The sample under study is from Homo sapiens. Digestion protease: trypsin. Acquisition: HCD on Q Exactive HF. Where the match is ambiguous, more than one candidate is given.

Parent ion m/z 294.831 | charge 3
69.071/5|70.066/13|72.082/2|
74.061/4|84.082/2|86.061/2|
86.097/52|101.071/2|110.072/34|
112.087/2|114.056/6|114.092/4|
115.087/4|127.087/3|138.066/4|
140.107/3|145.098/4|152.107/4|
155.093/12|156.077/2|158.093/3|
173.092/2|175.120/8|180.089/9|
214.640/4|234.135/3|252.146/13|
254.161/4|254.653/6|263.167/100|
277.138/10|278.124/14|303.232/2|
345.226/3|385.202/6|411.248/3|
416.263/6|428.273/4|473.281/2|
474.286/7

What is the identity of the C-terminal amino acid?
Residue: arginine (R).

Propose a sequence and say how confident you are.
IEDPPRR
Confidence: 90%

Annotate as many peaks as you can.
y4²⁺ 263.17
L/I immonium 86.10
P immonium 70.07
y1 175.12
y4-NH3²⁺ 254.65
y6²⁺ 385.20
y3 428.27
y3²⁺ 214.64
PR internal 254.16
y1-NH3 158.09
y3-NH3 411.25
R-NH3 immonium 112.09

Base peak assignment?
That's y4²⁺ at m/z 263.167, in other words the last 4 residues (PPRR), charge 2+.

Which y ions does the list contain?
y1, y3, y4 and y6.

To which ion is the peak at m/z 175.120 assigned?
m/z 175.120 corresponds to y1, i.e. the last residue (R), charge 1+.